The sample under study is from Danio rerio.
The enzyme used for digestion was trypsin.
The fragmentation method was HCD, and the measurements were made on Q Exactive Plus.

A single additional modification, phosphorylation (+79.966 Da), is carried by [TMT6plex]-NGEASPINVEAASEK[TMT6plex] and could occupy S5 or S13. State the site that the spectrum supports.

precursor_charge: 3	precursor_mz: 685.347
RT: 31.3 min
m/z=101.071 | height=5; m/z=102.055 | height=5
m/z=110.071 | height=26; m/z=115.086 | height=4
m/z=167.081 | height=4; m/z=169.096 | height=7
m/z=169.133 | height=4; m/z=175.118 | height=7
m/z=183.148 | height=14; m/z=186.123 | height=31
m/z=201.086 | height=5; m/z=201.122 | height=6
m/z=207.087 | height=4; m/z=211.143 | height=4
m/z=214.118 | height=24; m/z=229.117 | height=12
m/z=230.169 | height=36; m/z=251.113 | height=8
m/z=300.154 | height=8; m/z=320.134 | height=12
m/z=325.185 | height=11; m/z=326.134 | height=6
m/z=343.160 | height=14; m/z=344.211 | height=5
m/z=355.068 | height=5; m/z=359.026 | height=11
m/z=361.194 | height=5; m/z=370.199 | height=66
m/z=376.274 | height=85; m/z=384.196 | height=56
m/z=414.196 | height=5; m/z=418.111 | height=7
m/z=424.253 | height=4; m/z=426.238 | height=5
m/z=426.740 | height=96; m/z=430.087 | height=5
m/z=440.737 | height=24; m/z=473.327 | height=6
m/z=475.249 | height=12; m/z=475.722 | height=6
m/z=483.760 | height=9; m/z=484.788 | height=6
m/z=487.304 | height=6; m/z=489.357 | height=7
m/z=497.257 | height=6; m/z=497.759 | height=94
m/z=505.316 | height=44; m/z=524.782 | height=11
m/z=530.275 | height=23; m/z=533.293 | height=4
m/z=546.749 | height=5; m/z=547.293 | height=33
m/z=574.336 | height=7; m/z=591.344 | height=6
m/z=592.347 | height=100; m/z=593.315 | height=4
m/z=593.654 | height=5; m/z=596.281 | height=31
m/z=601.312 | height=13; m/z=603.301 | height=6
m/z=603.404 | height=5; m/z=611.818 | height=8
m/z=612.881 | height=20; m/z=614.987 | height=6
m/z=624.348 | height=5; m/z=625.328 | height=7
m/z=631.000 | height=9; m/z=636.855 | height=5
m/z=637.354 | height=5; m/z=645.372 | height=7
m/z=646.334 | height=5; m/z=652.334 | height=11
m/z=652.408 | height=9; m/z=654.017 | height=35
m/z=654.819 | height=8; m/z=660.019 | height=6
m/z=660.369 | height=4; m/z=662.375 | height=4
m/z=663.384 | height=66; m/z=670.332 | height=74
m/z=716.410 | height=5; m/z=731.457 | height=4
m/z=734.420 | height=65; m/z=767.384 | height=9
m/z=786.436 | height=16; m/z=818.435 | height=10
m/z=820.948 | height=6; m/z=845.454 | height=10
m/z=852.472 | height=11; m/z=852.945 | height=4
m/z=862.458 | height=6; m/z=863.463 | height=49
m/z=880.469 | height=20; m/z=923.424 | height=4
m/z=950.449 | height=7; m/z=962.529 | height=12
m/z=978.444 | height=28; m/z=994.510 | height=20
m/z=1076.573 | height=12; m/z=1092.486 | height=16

The signal assigned to y(3) at 592.347, y(4) at 663.384 and y(5) at 734.420 is compatible with S5 and not with S13. The modification lies on S5, hence [TMT6plex]-NGEAS[Phospho]PINVEAASEK[TMT6plex].

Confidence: 99%
Assignments: 102.055 is imm. E | 230.169 is whole tag | 300.154 is int. VEA | 325.185 is int. PIN | 343.160 is int. NVE | 344.211 is b(1) | 376.274 is y(1) | 414.196 is int. NVEA | 424.253 is int. PINV | 487.304 is y(2)-H2O | 505.316 is y(2) | 530.275 is b(3) | 574.336 is y(3)-H2O | 592.347 is y(3) | 601.312 is b(4) | 645.372 is y(4)-H2O | 663.384 is y(4) | 670.332 is b(5)-H3PO4 | 716.410 is y(5)-H2O | 734.420 is y(5) | 767.384 is b(6)-H3PO4 | 845.454 is y(6)-H2O | 863.463 is y(6) | 880.469 is b(7)-H3PO4 | 950.449 is a(7) | 962.529 is y(7) | 978.444 is b(7) | 994.510 is b(8)-H3PO4 | 1076.573 is y(8) | 1092.486 is b(8)